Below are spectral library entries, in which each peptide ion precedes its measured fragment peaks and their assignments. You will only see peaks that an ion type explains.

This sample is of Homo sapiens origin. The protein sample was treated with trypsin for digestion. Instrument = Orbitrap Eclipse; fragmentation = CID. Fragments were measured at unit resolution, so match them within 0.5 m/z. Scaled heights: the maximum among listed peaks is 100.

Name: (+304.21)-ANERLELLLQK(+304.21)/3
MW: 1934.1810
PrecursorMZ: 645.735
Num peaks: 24
388.3 18 b4^2
451.4 91 y1
490.4 13 b2
509.4 66 b6^2
562.5 29 y2-NH3
579.5 100 y2
619.4 21 b3
622.6 65 b8^2
659.1 29 y8^2
679.1 68 b9^2
692.6 58 y3
723.6 12 y9^2
743.0 74 b10^2
758.5 18 b4-NH3
780.7 15 y10^2
805.8 17 y4
918.8 31 y5
1000.7 14 b6-NH3
1017.8 13 b6
1130.9 22 b7
1160.9 18 y7
1243.9 20 b8
1357.1 25 b9
1485.1 19 b10
P(correct): 0.99

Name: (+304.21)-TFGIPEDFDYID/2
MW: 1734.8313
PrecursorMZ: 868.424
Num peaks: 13
410.3 1 y3
723.6 100 b4
787.4 2 y6
949.7 5 b6
995.5 2 y8-H2O
1013.6 58 y8
1014.6 4 y8 13C
1064.7 3 b7
1183.7 2 y10
1211.8 9 b8
1326.9 18 b9
1330.8 2 y11
1490.0 15 b10
P(correct): 0.99

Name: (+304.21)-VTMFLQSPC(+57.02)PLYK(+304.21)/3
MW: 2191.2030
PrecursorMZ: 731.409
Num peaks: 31
392.4 5 b4^2
404.4 5 b1
413.0 18 y4^2
449.0 9 b5^2
451.4 56 y1
452.4 11 y1 13C
493.0 6 y5^2
532.6 6 y6-H2O^2
541.6 100 y6^2
547.7 14 b7-H2O^2
556.7 43 b7^2
585.2 41 y7^2
614.5 31 y2
615.5 9 y2 13C
648.9 8 y8^2
705.8 7 y9^2
783.6 16 b4
784.5 7 b4 13C
790.4 27 b11^2
824.7 33 y4
825.6 19 y4 13C
871.9 43 b12^2
896.8 15 b5
897.7 9 b5 13C
1024.8 22 b6
1025.8 16 b6 13C
1081.7 22 y6
1082.8 18 y6 13C
1111.8 41 b7
1368.9 7 b9
1369.9 5 b9 13C
P(correct): 0.99

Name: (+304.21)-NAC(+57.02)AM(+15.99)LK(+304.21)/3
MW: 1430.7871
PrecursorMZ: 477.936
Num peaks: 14
356.4 25 y3^2
361.2 39 b4^2
391.9 19 y4^2
434.8 100 b5^2
451.4 93 y1
564.5 40 y2
565.4 2 y2 13C
650.4 17 b3
711.5 6 y3
712.3 1 y3 13C
721.5 23 b4
782.5 2 y4
783.4 1 y4 13C
868.5 18 b5
P(correct): 0.95

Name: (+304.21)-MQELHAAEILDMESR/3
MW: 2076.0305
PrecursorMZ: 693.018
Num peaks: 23
472.5 74 b5^2
508.0 76 b6^2
522.4 34 y4
543.5 34 b7^2
564.5 23 b2
608.2 100 b8^2
636.7 40 y11^2
637.4 20 y5
664.7 51 b9^2
675.5 30 b3-H2O
750.5 32 y6
751.5 14 y6 13C
778.8 57 b11^2
806.6 67 b4
807.6 29 b4 13C
863.6 25 y7
908.9 28 b13^2
992.7 23 y8
993.7 14 y8 13C
1063.7 43 y9
1064.7 27 y9 13C
1134.8 34 y10
1135.8 30 y10 13C
P(correct): 0.99

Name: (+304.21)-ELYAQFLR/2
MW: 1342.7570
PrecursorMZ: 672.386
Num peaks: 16
418.4 33 y3-NH3
419.4 11 y3-NH3 13C
434.4 63 b1
547.5 28 b2
563.5 16 y4
634.5 19 y5
663.5 50 precursor-H2O^2
710.5 58 b3
781.6 39 b4
797.6 37 y6
893.7 17 y7-NH3
909.7 77 b5
910.7 100 y7
1039.8 15 b6-NH3
1056.7 47 b6
1169.9 52 b7
P(correct): 0.99